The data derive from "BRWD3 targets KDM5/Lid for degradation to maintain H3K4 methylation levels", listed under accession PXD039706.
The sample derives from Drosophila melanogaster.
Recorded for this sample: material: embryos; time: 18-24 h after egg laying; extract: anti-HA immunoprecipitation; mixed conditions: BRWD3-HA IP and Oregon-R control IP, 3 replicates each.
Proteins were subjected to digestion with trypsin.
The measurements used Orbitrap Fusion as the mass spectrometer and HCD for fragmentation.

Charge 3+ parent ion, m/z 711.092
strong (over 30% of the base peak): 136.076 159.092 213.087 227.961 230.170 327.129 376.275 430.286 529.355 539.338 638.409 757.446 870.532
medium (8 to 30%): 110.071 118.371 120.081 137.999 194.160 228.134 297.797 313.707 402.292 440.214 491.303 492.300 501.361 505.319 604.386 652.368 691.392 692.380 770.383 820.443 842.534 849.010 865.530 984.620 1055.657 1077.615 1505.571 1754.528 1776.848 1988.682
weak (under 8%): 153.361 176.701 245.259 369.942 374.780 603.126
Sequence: [TMT6plex]-SLVPMLLAPDNLVYK[TMT6plex] (0.99)
Theoretical neutral mass: 2130.2528 Da | Share of listed intensity explained: 62% | Bonds covered: 9 of 14 | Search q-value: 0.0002 | Taxon: Drosophila melanogaster
Assigned peaks:
136.08	imm(Y)
213.09	internal PD
228.13	internal NL
230.17	cleaved tag
327.13	internal PDN
376.28	y1+
402.29	a2+
430.29	b2+
440.21	internal PDNL
501.36	a3+
529.36	b3+
539.34	y2+
638.41	y3+
757.45	b5+
842.53	a6+
865.53	y5+
870.53	b6+
1077.62	y7+